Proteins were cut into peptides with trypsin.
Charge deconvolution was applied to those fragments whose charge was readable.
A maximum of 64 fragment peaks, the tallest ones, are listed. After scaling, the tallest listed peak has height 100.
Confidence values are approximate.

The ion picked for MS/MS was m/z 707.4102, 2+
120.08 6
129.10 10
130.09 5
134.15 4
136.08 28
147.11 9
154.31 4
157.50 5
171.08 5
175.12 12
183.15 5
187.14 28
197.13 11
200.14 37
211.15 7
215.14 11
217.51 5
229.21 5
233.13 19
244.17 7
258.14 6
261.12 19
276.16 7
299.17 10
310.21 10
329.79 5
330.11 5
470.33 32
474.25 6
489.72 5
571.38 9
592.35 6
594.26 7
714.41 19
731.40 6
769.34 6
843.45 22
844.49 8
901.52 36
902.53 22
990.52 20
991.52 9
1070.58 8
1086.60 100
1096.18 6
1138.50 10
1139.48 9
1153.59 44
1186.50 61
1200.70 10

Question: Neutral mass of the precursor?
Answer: With 1.00728 as the proton mass, (m/z − 1.00728) × 2 = 1412.806 Da.

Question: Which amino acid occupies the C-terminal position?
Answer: That is lysine (K).

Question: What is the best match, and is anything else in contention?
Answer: LTIGQGIC[Carbamidomethyl]TPLLK [near certain, 99%]

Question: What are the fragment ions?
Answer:
ion	m/z
y1-H2O	129.10
y1-NH3	130.09
y1	147.11
a2	187.14
b2-H2O	197.13
b2	215.14
internal IGQ	299.17
b3-H2O	310.21
y4	470.33
y5	571.38
y6	731.40
b8	843.45
y7	844.49
y8	901.52
y10	1086.60

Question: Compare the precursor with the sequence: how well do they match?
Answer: Calculated m/z 707.4103 implies an error of -0.2 ppm.

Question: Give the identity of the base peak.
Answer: The ion y10 gives the peak at m/z 1086.60; it corresponds to the last 10 residues (GQGICTPLLK), charge 1+.

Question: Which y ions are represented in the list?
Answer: y1, y4, y5, y6, y7, y8 and y10.

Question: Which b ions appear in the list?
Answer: b2 and b8.